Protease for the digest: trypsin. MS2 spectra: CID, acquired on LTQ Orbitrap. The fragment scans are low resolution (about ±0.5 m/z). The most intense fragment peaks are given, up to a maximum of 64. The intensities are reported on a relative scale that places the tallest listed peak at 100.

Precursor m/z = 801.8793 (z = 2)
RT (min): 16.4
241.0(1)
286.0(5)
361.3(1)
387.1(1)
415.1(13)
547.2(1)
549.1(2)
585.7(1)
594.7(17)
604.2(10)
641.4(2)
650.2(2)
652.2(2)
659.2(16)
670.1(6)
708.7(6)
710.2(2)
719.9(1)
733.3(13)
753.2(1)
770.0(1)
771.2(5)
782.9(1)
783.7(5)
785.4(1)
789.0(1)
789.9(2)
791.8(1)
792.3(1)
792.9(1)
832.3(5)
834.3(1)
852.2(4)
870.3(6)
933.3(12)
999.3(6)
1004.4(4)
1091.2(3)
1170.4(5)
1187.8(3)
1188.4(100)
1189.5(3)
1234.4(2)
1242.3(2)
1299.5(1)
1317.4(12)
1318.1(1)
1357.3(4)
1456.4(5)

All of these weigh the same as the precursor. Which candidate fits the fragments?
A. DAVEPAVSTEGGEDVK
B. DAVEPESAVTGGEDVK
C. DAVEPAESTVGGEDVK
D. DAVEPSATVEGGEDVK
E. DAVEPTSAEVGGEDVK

(D)
Matches among the b and y ions: 18 for A, 16 for B, 15 for C, 22 for D and 17 for E.

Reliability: near certain, 99%
Labelled peaks:
286.0 b3
415.1 b4
594.7 y12 2+
604.2 y6
650.2 y13-H2O 2+
652.2 b7-H2O
659.2 y13 2+
670.1 b7
708.7 y14 2+
733.3 y7
753.2 b8-H2O
771.2 b8
832.3 y8
852.2 b9-H2O
870.3 b9
933.3 y9
999.3 b10
1004.4 y10
1091.2 y11
1170.4 y12-H2O
1188.4 y12
1189.5 y12 isotope
1242.3 b13
1299.5 y13-H2O
1317.4 y13
1357.3 b14
1456.4 b15